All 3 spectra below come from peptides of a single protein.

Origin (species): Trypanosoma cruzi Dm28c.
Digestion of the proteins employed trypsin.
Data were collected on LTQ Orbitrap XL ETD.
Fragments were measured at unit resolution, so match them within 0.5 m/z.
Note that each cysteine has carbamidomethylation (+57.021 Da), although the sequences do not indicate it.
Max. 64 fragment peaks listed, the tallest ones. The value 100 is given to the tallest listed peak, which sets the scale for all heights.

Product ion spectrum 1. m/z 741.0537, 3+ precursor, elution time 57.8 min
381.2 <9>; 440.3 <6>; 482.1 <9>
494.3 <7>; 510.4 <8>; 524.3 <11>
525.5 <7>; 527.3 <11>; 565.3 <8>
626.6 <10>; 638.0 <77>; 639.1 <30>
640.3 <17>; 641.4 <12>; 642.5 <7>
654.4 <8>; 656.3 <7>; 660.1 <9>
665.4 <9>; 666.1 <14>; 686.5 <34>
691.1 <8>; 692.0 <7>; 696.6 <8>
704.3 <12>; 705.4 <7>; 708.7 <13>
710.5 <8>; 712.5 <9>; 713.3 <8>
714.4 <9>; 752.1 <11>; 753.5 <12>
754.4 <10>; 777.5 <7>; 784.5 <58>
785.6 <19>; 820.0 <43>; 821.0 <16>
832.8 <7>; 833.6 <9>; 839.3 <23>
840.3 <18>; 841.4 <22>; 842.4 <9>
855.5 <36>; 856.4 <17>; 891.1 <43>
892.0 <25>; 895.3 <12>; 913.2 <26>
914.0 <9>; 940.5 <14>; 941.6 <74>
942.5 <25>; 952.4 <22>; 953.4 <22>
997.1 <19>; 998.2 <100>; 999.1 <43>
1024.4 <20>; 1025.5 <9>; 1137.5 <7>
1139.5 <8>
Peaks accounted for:
- 895.3: y7
- 1024.4: y8
- 1137.5: y9
- 638.0: y10^2+
- 686.5: y11^2+
- 784.5: y13^2+
- 820.0: y14^2+
- 855.5: y15^2+
- 913.2: y16^2+
- 941.6: y17^2+
- 998.2: y18^2+
- 654.4: b7
- 753.5: b8
- 565.3: b6-18
- 1025.5: y8 iso1
Peptide candidates: {"LILGDAAVPPHLEQCLSTMR": 0.99}

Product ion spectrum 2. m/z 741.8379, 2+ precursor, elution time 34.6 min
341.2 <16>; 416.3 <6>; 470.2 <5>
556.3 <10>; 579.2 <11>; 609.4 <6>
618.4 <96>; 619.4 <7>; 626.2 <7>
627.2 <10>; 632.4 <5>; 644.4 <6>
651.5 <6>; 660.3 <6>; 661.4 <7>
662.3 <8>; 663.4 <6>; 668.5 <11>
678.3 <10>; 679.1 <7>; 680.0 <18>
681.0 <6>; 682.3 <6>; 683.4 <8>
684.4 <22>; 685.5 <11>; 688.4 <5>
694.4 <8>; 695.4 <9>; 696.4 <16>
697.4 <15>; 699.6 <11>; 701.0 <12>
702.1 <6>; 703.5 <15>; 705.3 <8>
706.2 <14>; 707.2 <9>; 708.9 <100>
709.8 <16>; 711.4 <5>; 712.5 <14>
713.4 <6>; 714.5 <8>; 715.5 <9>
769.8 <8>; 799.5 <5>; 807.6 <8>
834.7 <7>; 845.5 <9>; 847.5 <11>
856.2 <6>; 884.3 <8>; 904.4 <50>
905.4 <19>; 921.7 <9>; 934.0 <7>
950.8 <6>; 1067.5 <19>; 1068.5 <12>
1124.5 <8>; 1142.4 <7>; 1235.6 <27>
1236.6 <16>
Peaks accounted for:
- 341.2: y3
- 556.3: y6
- 627.2: y7
- 684.4: y8
- 847.5: y9
- 904.4: y10
- 1067.5: y11
- 1235.6: y13
- 618.4: y13^2+
- 579.2: b5
- 856.2: b8
- 1142.4: b12
- 1124.5: b12-18
- 685.5: y8 iso1
- 905.4: y10 iso1
- 1068.5: y11 iso1
- 1236.6: y13 iso1
Peptide candidates: {"CSPAYGYGAAGSPPK": 0.99}

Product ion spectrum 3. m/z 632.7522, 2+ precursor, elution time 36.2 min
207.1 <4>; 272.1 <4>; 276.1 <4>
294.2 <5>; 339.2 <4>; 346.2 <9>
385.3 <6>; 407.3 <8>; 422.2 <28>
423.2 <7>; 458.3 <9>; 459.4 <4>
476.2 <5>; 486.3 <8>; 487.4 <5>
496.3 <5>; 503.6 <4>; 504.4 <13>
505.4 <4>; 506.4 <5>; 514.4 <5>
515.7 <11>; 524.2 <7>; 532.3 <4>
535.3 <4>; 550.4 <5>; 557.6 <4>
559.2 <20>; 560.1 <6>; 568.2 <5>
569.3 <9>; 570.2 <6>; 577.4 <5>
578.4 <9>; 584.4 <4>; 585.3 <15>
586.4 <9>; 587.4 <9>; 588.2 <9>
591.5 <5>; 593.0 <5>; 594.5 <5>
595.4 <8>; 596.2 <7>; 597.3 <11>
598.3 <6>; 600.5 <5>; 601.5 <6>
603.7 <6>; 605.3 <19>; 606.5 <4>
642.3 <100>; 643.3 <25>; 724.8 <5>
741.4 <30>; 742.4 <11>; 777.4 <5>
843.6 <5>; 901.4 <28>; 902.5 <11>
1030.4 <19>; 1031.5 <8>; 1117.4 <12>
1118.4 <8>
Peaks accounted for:
- 422.2: y3
- 585.3: y4
- 642.3: y5
- 741.4: y6
- 901.4: y7
- 1030.4: y8
- 515.7: y8^2+
- 1117.4: y9
- 559.2: y9^2+
- 524.2: b4
- 1118.4: b9
- 568.2: y4-17
- 346.2: b3-18
- 605.3: b5-18
- 207.1: a2
- 496.3: a4
- 423.2: y3 iso1
- 606.5: b5-18 iso1
- 643.3: y5 iso1
- 742.4: y6 iso1
- 902.5: y7 iso1
- 1031.5: y8 iso1
Peptide candidates: {"FSECVGYCDK": 0.99}

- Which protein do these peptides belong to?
  peptidylprolyl isomerase (TCDM_09867, V5AP12).

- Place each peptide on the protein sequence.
  CSPAYGYGAAGSPPK (170-184), LILGDAAVPPHLEQCLSTMR (259-278), FSECVGYCDK (398-407).

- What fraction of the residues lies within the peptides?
  That is 45 of 480 residues, so 9%.